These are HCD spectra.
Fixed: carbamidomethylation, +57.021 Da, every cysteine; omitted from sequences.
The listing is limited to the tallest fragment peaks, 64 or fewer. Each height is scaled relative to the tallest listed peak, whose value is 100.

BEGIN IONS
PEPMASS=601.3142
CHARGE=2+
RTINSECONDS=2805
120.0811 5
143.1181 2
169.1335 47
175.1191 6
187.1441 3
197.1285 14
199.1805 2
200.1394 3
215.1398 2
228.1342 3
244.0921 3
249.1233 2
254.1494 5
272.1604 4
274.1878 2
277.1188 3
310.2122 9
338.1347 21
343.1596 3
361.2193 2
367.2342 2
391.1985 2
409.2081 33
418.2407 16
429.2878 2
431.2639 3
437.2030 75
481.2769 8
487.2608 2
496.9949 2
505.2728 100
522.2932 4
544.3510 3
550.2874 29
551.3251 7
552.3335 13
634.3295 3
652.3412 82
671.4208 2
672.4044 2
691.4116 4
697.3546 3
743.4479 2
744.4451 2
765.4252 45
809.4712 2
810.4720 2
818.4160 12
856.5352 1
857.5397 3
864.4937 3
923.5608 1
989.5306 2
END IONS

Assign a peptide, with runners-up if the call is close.
[Gln->pyro-Glu]-QEPVLFSGSVR - 0.99

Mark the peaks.
y1 = 175.12, y2 = 274.19, y3 = 361.22, y4 = 418.24, y5 = 505.27, y6 = 652.34, y7 = 765.43, y8 = 864.49, y9 2+ = 481.28, b3 = 338.13, b4 = 437.20, b5 = 550.29, b6 = 697.35, y5-H2O = 487.26, y6-H2O = 634.33, a4 = 409.21, a5 = 522.29, int. PV-CO = 169.13, int. PV = 197.13, int. PVL = 310.21, F immonium = 120.08